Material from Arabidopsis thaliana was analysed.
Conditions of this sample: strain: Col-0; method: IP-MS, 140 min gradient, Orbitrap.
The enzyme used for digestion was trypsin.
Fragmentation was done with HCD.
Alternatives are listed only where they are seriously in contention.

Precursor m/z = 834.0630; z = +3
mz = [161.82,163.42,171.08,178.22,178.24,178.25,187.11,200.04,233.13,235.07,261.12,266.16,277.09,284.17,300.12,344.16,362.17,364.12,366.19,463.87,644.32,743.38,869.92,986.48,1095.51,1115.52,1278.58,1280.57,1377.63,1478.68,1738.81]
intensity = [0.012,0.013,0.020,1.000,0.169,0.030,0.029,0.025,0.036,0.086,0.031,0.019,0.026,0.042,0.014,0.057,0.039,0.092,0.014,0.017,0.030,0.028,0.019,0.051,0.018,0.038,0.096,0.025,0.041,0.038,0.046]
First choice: SM[+15.9949]ELSVVPYTVYENEVC[+57.0215]SIHK
ID confidence: very strong, 99%
Not ruled out: -
Formula: C109H170N26O37S2
Monoisotopic mass: 2499.1662 Da
Precursor error: +0.4 ppm
Intensity explained: 34%
Bond coverage: 11 of 20
Neutral mass: 2499.167 Da
Order taken from the database: S1-M2, L4-V7, P8-Y9, N14-E15, C17-I19, H20-K21
Ion assignments: 284.17 = y2, 644.32 = y5, 743.38 = y6, 986.48 = y8, 1115.52 = y9, 1278.58 = y10, 1377.63 = y11, 1478.68 = y12, 1738.81 = y14, 869.92 = y14++, 235.07 = b2, 364.12 = b3, 266.16 = y2-H2O, 171.08 = b2-CH4SO, 300.12 = b3-CH4SO, 344.16 = PYT-H2O internal, 362.17 = PYT internal